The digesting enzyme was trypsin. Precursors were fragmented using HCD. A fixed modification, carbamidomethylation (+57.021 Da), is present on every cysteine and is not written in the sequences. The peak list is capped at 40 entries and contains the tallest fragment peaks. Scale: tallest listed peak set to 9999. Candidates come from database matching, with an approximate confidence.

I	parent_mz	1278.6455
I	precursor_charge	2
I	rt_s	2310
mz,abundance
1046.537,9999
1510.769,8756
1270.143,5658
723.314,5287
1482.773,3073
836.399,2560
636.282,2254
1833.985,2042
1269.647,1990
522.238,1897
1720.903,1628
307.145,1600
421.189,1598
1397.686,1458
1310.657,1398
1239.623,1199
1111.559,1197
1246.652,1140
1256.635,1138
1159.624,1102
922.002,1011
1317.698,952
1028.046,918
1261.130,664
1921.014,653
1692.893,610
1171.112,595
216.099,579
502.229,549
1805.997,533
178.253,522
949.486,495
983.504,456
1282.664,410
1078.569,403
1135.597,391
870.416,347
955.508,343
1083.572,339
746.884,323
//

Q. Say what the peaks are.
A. 307.145: y2 +CK, 421.189: y3 +N, 522.238: y4 +T, 636.282: y5 +N, 723.314: y6 +S, 836.399: y7 +L, 949.486: y8 +L, 1046.537: y9 +P, 1159.624: y10 +L, 1246.652: y11 +S, 1317.698: y12 +A, 922.002: y16 2+, 1028.046: y18 2+ +PD, 1078.569: y19 2+ +T, 1135.597: y20 2+ +N, 1171.112: y21 2+ +A, 216.099: b2 +TN, 502.229: b5 +ANT, 870.416: b8 +PDR, 983.504: b9 +L, 1111.559: b10 +Q, 1239.623: b11 +Q, 1310.657: b12 +A, 1397.686: b13 +S, 1510.769: b14 +L, 1720.903: b16 +PL, 1833.985: b17 +L, 1921.014: b18 +S, 746.884: b14-H2O 2+, 955.508: a9, 1282.664: a12, 1482.773: a14, 1805.997: a17, 1269.647: parent-H2O 2+, 1270.143: parent-NH3 2+

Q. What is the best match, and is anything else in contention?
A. TNANTPDRLQQASLPLLSNTNCK
Confidence in the match: almost certain

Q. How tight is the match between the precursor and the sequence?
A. The calculated m/z comes out at 1278.6454, for an error of +0.1 ppm.